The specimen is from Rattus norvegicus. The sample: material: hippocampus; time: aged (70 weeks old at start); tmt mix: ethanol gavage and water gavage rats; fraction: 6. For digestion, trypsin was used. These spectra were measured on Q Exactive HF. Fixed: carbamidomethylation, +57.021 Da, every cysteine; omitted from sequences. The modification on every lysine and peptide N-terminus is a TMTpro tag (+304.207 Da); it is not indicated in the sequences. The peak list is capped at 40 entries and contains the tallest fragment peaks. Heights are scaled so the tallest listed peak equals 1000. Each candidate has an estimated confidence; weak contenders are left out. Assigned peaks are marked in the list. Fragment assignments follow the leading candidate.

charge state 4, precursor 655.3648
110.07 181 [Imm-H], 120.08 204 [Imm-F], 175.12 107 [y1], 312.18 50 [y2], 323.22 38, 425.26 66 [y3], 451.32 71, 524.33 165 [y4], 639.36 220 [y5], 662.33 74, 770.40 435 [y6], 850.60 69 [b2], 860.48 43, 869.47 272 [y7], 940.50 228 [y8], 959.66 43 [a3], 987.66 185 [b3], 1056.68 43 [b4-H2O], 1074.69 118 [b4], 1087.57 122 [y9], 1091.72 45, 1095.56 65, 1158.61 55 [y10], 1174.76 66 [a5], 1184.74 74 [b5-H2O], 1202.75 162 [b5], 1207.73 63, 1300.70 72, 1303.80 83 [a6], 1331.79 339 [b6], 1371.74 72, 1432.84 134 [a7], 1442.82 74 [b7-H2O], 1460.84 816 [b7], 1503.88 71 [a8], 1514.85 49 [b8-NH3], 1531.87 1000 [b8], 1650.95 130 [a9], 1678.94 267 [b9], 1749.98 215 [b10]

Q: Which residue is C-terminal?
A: It is arginine (R).

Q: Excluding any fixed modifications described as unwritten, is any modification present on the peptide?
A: None.

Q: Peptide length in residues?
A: 17 residues long.

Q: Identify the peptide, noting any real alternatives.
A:
#1 KIHSQEEAFAVMDVLHR 99%

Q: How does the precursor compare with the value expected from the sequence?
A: From the calculated m/z, 655.3647, an error of +0.2 ppm follows.

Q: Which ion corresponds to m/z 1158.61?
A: m/z 1158.61 is due to y10, that is, the last 10 residues (AFAVMDVLHR), charge 1+.

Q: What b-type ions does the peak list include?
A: b2, b3, b4, b5, b6, b7, b8, b9 and b10.